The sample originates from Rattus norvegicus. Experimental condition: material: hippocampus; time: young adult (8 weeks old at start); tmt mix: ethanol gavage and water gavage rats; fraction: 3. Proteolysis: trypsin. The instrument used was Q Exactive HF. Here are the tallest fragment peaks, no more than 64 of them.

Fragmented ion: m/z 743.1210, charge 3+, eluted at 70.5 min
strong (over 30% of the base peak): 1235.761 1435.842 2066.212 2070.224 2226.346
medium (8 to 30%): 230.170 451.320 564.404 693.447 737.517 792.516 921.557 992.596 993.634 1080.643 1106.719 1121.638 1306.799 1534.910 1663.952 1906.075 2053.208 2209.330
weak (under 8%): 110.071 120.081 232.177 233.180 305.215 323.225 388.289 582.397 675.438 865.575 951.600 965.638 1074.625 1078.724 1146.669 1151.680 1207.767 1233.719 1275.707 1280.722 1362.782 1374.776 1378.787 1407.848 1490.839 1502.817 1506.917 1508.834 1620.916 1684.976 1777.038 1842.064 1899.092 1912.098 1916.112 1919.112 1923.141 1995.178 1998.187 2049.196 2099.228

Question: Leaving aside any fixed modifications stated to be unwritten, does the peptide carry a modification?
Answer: Yes. Reportable: a TMTpro tag on the N-terminus, a TMTpro tag on K1 and a TMTpro tag on K11.

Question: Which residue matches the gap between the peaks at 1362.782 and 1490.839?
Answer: Difference 128.057, in line with glutamine (Q) (residue mass 128.059).

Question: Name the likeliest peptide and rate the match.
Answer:
1. [TMTpro]-K[TMTpro]QQLEAEVELK[TMTpro] - 0.99

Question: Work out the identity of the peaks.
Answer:
ion	m/z
b7	1435.842
b5	1235.761
b9	1663.952
y1	451.320
y3	693.447
b6	1306.799
b8	1534.910
y2	564.404
b3	993.634
y4	792.516
b4	1106.719
y6	992.596
y7	1121.638
y5	921.557
b1	737.517
a7	1407.848
cleaved tag	305.215
b2	865.575
b10	1777.038
a4	1078.724
a3	965.638
a5	1207.767
y3-18	675.438
y10	1490.839
a8	1506.917
y9	1362.782